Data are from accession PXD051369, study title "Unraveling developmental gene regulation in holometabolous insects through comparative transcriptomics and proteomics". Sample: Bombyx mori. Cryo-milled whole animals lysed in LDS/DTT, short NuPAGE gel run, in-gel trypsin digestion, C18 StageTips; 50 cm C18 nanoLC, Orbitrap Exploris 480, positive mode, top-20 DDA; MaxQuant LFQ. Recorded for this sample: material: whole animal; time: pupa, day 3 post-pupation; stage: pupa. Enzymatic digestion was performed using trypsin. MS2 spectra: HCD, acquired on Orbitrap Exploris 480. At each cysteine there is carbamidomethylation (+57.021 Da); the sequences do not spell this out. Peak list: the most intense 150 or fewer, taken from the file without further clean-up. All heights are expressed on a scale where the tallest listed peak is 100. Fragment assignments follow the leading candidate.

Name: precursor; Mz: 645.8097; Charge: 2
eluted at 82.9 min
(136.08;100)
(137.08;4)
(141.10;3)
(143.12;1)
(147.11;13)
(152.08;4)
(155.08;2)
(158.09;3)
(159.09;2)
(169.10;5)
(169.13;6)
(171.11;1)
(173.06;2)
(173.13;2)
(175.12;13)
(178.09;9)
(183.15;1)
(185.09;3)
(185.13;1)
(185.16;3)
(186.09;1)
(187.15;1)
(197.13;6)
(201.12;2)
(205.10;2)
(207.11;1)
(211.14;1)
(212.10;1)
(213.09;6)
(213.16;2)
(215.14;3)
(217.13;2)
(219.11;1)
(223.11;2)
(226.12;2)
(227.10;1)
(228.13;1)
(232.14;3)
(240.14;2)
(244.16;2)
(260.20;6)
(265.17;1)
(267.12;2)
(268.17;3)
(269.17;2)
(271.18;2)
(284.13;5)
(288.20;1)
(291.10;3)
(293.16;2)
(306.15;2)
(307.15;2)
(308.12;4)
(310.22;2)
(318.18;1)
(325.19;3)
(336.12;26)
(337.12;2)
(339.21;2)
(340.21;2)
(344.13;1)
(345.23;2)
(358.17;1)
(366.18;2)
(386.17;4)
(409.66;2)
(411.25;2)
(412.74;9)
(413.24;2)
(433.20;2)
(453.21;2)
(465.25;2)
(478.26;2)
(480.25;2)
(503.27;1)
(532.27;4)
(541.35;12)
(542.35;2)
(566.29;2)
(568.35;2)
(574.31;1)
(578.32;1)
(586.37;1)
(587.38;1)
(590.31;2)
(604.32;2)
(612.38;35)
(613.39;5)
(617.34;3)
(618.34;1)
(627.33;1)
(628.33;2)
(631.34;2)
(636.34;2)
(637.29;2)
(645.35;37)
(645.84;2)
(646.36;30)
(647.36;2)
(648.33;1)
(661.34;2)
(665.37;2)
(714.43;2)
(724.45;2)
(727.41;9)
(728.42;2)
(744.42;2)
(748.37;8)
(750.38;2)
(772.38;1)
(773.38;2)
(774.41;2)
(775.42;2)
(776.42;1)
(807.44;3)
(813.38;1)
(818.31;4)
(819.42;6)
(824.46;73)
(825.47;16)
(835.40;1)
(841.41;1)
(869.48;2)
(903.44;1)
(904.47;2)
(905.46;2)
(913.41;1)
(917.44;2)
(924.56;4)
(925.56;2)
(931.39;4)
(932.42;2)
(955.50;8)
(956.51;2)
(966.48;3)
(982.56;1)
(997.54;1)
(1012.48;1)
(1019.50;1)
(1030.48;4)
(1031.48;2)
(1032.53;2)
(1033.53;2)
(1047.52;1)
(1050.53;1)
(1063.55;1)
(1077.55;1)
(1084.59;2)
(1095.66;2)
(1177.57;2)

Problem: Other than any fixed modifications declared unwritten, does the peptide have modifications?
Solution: None to report.

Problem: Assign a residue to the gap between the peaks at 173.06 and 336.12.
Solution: Measured gap 163.06 versus residue mass 163.06: a match to tyrosine (Y).

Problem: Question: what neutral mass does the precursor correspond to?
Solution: 1289.605 Da, found by subtracting 1.00728 from the m/z and multiplying the difference by 2.

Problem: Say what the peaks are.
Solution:
* 136.08 = imm(Y)
* 824.46 = y8
* 612.38 = y6
* 336.12 = b3
* 825.47 = y8 13C
* 175.12 = y1
* 541.35 = y5
* 412.74 = y8(2+)
* 727.41 = y7
* 955.50 = y9
* 197.13 = PV internal
* 169.13 = PV-CO internal
* 213.09 = PD internal
* 613.39 = y6 13C
* 284.13 = PDA internal
* 169.10 = AP internal
* 308.12 = a3
* 137.08 = imm(Y) 13C
* 232.14 = y2
* 158.09 = y1-NH3
* 185.16 = VL-CO internal
* 185.09 = PD-CO internal
* 141.10 = AP-CO internal
* 807.44 = y8-NH3
* 268.17 = APV internal
* 956.51 = y9 13C
* 413.24 = y8(2+) 13C
* 310.22 = PVL internal
* 337.12 = b3 13C
* 173.06 = b2
* 542.35 = y5 13C
* 478.26 = y9(2+)
* 728.42 = y7 13C
* 213.16 = VL internal
* 345.23 = y3
* 480.25 = PDAPV internal
* 143.12 = LG-CO internal
* 344.13 = MPD internal
* 171.11 = LG internal

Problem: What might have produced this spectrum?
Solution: DGYMPDAPVLGR [near certain, 99%]

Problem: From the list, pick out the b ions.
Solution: b2 and b3.

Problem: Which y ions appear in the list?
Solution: y1, y2, y3, y5, y6, y7, y8 and y9.